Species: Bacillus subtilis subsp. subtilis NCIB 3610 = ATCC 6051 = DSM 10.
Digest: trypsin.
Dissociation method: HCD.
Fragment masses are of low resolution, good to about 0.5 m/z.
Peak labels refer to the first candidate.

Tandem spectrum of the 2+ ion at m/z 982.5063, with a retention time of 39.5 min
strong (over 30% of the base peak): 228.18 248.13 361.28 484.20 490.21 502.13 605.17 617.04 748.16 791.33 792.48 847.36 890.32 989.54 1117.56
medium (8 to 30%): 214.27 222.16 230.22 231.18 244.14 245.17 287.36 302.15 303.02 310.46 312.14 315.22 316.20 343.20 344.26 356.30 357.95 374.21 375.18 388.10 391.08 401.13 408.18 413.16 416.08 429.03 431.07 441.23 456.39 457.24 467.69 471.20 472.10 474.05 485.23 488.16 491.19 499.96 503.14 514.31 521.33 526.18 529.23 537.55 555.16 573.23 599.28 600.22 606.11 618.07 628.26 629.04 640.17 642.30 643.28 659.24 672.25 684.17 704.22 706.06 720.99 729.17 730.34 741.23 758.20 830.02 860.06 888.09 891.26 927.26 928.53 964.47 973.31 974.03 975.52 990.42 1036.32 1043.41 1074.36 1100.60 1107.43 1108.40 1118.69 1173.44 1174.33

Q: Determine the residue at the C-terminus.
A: K = lysine.

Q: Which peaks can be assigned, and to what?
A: y2 +TK 248.13, y3 +L 361.28, y4 +E 490.21, y5 +D 605.17, y6 +V 704.22, y7 +S 791.33, y8 +V 890.32, y9 +V 989.54, y10 +Q 1117.56, y15 2+ 860.06, b4 374.21, b5 +Q 502.13, b6 +D 617.04, b7 +M 748.16, b8 +V 847.36, b9 +Q 975.52, b10 +V 1074.36, b11 +V 1173.44, b5-H2O 484.20, b6-H2O 599.28, b7-H2O 730.34, y4 13C 491.19, b5 13C 503.14, y5 13C 606.11, b6 13C 618.07, y7 13C 792.48, y8 13C 891.26, y9 13C 990.42, y10 13C 1118.69, b11 13C 1174.33

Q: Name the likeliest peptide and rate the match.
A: STGKQDMVQVVSVDELTK [very high]

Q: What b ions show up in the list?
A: b4, b5, b6, b7, b8, b9, b10 and b11.

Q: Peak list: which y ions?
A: y2, y3, y4, y5, y6, y7, y8, y9, y10 and y15.